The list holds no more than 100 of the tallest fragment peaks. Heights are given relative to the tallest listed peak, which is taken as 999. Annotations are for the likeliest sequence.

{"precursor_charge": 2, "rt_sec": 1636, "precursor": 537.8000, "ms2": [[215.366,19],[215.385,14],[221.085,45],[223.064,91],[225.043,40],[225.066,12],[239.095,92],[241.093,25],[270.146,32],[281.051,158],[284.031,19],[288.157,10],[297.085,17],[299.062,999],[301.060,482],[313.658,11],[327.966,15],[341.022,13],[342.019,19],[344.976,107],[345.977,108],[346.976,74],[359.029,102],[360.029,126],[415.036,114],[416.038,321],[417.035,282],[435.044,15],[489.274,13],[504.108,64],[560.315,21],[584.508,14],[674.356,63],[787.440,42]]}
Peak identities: y5 = 674.356, y6 = 787.440, b3-H2O = 270.146, y4 = 560.315, y3 = 489.274, b3 = 288.157
Suggested sequence: SSILNAK(+72.02)NR
Confidence: 40%

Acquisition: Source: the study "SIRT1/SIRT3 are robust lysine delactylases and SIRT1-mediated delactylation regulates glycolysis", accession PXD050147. The specimen is from Homo sapiens. Recorded for this sample: strain: HepG2; material: cells; health: hepatoblastoma; genotype: SIRT1 knockout; extract: lysine lactylation peptide enrichment (pan anti-Kla). Digestion of the proteins employed trypsin. Acquisition details: instrument Q Exactive HF, fragmentation HCD.